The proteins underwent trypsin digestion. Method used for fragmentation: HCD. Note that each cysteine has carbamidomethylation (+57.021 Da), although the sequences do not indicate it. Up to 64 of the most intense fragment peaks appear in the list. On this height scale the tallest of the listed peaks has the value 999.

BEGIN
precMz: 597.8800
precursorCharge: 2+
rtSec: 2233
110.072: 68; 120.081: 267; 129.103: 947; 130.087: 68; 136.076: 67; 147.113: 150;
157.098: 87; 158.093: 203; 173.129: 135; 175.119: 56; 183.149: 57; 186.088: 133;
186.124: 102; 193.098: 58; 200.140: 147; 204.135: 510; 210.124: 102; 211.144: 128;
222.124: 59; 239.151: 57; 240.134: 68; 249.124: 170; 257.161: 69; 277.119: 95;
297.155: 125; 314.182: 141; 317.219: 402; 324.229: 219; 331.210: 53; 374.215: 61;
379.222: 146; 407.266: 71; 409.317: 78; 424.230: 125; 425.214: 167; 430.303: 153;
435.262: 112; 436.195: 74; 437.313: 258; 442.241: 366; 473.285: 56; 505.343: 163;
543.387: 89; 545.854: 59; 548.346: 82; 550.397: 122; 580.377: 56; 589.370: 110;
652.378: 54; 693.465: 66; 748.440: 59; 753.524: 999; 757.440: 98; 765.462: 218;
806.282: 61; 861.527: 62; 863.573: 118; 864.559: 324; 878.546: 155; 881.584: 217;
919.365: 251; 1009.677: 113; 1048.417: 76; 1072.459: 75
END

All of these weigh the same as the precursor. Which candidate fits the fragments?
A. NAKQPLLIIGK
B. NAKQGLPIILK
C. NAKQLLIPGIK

Result: A, NAKQPLLIIGK.

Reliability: 0.90
Identified fragments: {"y1+": 147.113, "y2+": 204.135, "y3+": 317.219, "y4+": 430.303, "y5+": 543.387, "y7+": 753.524, "y8+": 881.584, "y9+": 1009.677, "y9++": 505.343, "b2+": 186.088, "b3+": 314.182, "b4+": 442.241, "b6+": 652.378, "b7+": 765.462, "b8+": 878.546, "y1-H2O+": 129.103, "y1-NH3+": 130.087, "y2-H2O+": 186.124, "y8-NH3+": 864.559, "b3-NH3+": 297.155, "b4-H2O+": 424.230, "b4-NH3+": 425.214, "b7-NH3+": 748.440, "b8-NH3+": 861.527, "a2+": 158.093, "precursor-NH3++": 589.370, "int PL-CO": 183.149, "int AK": 200.140, "int PL": 211.144, "int KQ": 257.161, "int PLL": 324.229, "int PLLI": 437.313, "int PLLII": 550.397}